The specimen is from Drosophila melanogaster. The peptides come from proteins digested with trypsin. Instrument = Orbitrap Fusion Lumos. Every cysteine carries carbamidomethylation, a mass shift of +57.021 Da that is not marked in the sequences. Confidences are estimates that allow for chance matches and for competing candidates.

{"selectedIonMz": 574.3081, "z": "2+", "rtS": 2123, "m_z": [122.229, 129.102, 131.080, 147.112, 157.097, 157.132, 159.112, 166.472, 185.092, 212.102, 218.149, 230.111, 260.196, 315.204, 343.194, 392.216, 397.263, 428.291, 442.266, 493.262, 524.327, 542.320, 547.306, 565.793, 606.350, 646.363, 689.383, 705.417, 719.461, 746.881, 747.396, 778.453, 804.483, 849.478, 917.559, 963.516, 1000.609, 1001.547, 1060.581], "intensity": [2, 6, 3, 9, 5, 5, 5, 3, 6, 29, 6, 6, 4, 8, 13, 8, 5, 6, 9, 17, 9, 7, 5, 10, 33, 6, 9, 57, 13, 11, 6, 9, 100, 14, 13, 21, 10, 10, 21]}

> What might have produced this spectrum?
SPNAYNQLLK
Reliability: high

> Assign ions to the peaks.
963.516 [y8], 1060.581 [y9], 849.478 [y7], 565.793 [p-NH3++], 778.453 [y6], 147.112 [y1], 129.102 [y1-H2O], 185.092 [b2], 157.097 [a2], 260.196 [y2]
Likely co-fragmented peptide: ASAIVVITTSGK, 2+, precursor 573.84. Ions: 230.111 [b3], 392.216 [y4], 442.266 [b5], 493.262 [y5], 705.417 [y7], 804.483 [y8], 917.559 [y9]